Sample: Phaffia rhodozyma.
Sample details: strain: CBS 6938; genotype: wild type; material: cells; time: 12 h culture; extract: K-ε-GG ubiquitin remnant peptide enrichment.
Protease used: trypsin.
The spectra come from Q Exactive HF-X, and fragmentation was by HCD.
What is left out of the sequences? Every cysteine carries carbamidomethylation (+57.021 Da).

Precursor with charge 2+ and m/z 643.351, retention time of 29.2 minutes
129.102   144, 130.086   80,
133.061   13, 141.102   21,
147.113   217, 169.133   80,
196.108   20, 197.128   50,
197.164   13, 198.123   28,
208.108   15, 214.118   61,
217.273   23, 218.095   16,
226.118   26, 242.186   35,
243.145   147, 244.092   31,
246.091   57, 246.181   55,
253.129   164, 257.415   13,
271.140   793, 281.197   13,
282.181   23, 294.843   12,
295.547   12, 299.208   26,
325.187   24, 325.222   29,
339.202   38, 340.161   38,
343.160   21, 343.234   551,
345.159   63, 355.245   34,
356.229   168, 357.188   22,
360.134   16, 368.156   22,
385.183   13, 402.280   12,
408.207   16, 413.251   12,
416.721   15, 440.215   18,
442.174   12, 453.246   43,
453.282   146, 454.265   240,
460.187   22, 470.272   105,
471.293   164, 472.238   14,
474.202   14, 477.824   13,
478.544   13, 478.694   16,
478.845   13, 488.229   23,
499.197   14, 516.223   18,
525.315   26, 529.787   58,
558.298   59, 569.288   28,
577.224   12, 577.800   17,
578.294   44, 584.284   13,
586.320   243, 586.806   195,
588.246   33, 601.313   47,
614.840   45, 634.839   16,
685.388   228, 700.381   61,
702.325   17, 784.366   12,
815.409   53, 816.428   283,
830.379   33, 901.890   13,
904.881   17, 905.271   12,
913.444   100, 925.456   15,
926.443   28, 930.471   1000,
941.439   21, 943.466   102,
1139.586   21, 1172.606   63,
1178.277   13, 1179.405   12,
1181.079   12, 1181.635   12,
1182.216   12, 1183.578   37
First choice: LK(+114.04)NMVDQPVK
Chance of being right: 99%
Competing matches: none in contention
Modifications: a diglycine remnant of ubiquitin on K2
Formula: C55H96N16O17S
Cleavages seen: 9 of 9
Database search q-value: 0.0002
Assigned peaks: 129.102 = y1-H2O, 130.086 = y1-NH3, 147.113 = y1, 169.133 = int PV-CO, 197.128 = int PV, 198.123 = int QP-CO, 218.095 = int NM-CO, 226.118 = int QP, 244.092 = int DQ, 246.091 = int NM, 246.181 = y2, 325.187 = int QPV, 325.222 = y3-H2O, 339.202 = b2-NH3, 343.160 = int VDQ, 343.234 = y3, 345.159 = int NMV, 356.229 = b2, 357.188 = int K(+114.04)N, 408.207 = b6²⁺, 440.215 = int VDQP, 453.246 = b3-NH3, 453.282 = y4-H2O, 454.265 = y4-NH3, 460.187 = int NMVD, 470.272 = b3, 471.293 = y4, 472.238 = b7²⁺, 474.202 = int MVDQ, 488.229 = int K(+114.04)NM, 569.288 = y5-NH3, 577.800 = y9-H2O²⁺, 578.294 = y9-NH3²⁺, 584.284 = b4-NH3, 586.320 = y5, 586.806 = y9²⁺, 601.313 = b4, 634.839 = precursor-NH3²⁺, 685.388 = y6, 700.381 = b5, 815.409 = b6, 816.428 = y7, 913.444 = y8-NH3, 925.456 = b7-H2O, 926.443 = b7-NH3, 930.471 = y8, 943.466 = b7, 1139.586 = b9, 1172.606 = y9